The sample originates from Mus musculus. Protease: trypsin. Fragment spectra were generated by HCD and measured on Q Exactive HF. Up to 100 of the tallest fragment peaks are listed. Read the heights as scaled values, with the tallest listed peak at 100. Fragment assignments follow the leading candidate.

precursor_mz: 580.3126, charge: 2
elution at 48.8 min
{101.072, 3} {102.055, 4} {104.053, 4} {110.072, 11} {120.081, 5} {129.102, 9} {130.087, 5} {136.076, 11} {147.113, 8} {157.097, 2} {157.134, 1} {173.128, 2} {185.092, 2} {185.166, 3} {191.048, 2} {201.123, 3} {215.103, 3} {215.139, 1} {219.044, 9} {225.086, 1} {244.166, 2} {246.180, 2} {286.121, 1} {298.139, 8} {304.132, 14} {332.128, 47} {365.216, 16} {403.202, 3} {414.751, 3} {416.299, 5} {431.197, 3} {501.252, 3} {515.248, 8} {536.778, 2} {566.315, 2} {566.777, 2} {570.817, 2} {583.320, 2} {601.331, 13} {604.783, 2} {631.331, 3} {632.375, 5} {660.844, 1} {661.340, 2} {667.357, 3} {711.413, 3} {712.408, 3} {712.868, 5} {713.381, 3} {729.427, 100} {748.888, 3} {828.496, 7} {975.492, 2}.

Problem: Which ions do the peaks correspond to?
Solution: 147.113 is y1 | 416.299 is y3 | 632.375 is y5 | 729.427 is y6 | 365.216 is y6^2 | 828.496 is y7 | 414.751 is y7^2 | 219.044 is b2 | 332.128 is b3 | 431.197 is b4 | 129.102 is y1-H2O | 130.087 is y1-NH3 | 711.413 is y6-H2O | 191.048 is a2 | 304.132 is a3 | 403.202 is a4 | 157.097 is internal PS-CO | 185.092 is internal PS | 583.320 is internal PSEIR | 102.055 is Imm-E

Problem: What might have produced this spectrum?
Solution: DCLVPSEIRK - 0.99

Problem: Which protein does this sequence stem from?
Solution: Septin-5 (Septin5, Q9Z2Q6), residues 192 to 201; the same sequence is also encoded elsewhere (other genes: 1).

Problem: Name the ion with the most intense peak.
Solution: The peak at m/z 729.427 is y6: the last 6 residues (PSEIRK), charge 1+.

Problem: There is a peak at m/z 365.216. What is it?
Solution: For m/z 365.216, the assignment is y6^2: the last 6 residues (PSEIRK), charge 2+.